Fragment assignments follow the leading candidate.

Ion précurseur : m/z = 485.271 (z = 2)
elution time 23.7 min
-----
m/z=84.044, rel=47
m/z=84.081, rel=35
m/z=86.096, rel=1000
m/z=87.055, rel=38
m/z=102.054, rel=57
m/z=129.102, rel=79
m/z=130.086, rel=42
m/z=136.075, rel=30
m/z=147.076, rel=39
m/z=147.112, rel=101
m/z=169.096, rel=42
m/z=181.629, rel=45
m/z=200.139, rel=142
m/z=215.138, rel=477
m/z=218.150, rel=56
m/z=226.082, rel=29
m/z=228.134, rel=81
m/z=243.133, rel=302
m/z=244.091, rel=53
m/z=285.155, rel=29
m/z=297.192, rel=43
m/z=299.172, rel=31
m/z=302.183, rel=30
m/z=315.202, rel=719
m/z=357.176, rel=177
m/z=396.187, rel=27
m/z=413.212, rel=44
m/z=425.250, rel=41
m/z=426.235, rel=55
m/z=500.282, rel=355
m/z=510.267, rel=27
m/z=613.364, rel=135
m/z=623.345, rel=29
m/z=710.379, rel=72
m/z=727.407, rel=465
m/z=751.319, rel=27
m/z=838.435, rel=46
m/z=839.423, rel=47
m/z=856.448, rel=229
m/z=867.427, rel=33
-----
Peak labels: 147.112 [y1], 218.150 [y2], 315.202 [y3], 500.282 [y5], 613.364 [y6], 727.407 [y7], 856.448 [y8], 243.133 [b2], 357.176 [b3], 129.102 [y1-H2O], 130.086 [y1-NH3], 200.139 [y2-H2O], 297.192 [y3-H2O], 425.250 [y4-H2O], 426.235 [y4-NH3], 710.379 [y7-NH3], 838.435 [y8-H2O], 839.423 [y8-NH3], 215.138 [a2], 169.096 [internal PA], 226.082 [internal EN-H2O], 228.134 [internal NI], 244.091 [internal EN], 285.155 [internal NIG], 299.172 [internal IGQ], 413.212 [internal NIGQ], 84.044 [imm(E-H2O)], 84.081 [imm(K-NH3)], 86.096 [imm(L/I)], 87.055 [imm(N)], 102.054 [imm(E)]
Proposed peptide: IENIGQPAK
Conf.: 99%
Mods: none; Molecular formula: C42H72N12O14; Intensity explained: 95%; Observed mass: 968.527 Da

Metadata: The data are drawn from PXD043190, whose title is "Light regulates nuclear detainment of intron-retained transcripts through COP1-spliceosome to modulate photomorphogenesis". Organism: Arabidopsis thaliana. Conditions of this sample: genotype: DCS1 overexpression (YFP tag); treatment: immunoprecipitation bait DCS1 (YFP tag). Enzymatic digestion was performed using trypsin. Mass spectrometer: Orbitrap Fusion. Fragmentation method: HCD.